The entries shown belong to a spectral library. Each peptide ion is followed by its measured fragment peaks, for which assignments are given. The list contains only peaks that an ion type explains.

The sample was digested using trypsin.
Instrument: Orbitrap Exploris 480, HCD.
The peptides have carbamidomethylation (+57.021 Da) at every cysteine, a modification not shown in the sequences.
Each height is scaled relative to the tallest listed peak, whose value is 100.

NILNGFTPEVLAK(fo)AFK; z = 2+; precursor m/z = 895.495
120.081 34 imm(F)
129.102 6 y1-H2O
147.113 11 y1
185.165 19 VL-CO internal
200.140 100 a2
213.160 12 VL internal
228.135 81 b2
285.156 9 LNG internal
294.182 15 y2
326.171 7 PEV internal
341.219 21 b3
365.219 8 y3
495.256 6 b5-NH3
515.801 6 y9++
521.307 11 y4
592.347 9 y5
666.384 6 PEVLAK(fo) internal
705.433 9 y6
933.541 9 y8
1030.595 70 y9
1131.641 32 y10
1278.714 8 y11
1335.727 19 y12
1432.753 8 y13-NH3
1449.769 32 y13
1562.864 8 y14
1563.867 9 y14 isotope
Probability correct: 90%

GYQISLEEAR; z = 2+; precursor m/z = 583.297
136.075 30 imm(Y)
158.092 4 y1-NH3
173.128 4 IS-CO internal
175.118 9 y1
193.097 64 a2
201.123 4 IS internal
214.155 10 QI-CO internal
221.092 24 b2
242.150 6 QI internal
246.156 17 y2
292.129 4 YQ internal
312.155 3 SLE-H2O internal
321.155 3 a3
330.165 2 SLE internal
349.150 25 b3
375.198 11 y3
464.247 17 y8-H2O++
504.240 20 y4
617.324 20 y5
686.346 2 y6-H2O
704.356 100 y6
799.430 3 y7-H2O
817.440 66 y7
928.472 14 y8-NH3
945.498 22 y8
Probability correct: 99%

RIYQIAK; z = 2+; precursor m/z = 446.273
112.087 1 imm(R-NH3)
129.102 47 y1-H2O
130.086 37 y1-NH3
136.076 8 imm(Y)
147.113 53 y1
200.139 6 y2-H2O
201.123 3 y2-NH3
218.150 34 y2
242.197 1 a2
270.193 4 b2
281.161 22 b4++
292.130 2 YQ internal
331.232 5 y3
337.703 2 b5++
405.212 2 IYQ internal
405.261 2 a3
416.227 1 b3-NH3
433.255 22 b3
437.760 5 p-NH3++
442.266 1 y4-NH3
459.294 1 y4
533.320 9 a4
544.288 7 b4-NH3
561.314 100 b4
622.356 2 y5
646.403 56 a5
657.372 4 b5-NH3
674.398 50 b5
717.440 29 a6
728.408 2 b6-NH3
735.444 1 y6
745.435 40 b6
Probability correct: 99%

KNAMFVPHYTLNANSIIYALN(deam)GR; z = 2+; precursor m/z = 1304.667
120.080 4 imm(F)
175.119 7 y1
215.139 10 TL internal
232.140 77 y2
235.118 5 PH internal
317.127 5 NAM internal
347.166 24 y3
445.223 6 b4
460.249 5 y4
464.195 7 NAMF internal
531.286 7 y5
575.267 4 b5-NH3
592.290 14 b5
663.363 18 a6
674.332 12 b6-NH3
691.358 72 b6
694.352 11 y6
807.433 8 y7
833.424 6 y15-H2O++
925.469 9 b8
959.493 15 y17++
1088.533 13 b9
1121.601 4 y10
1189.573 5 b10
1192.629 5 y11
1240.624 4 y22++
1295.665 8 p-H2O++
1296.159 24 p-NH3++
1419.763 8 y13
1487.750 4 b13
1520.805 16 y14
1683.869 12 y15
1820.925 7 y16
1899.977 5 y17-H2O
1900.967 6 y17-NH3
1917.978 100 y17
2017.046 6 y18
2377.198 7 b21
Probability correct: 99%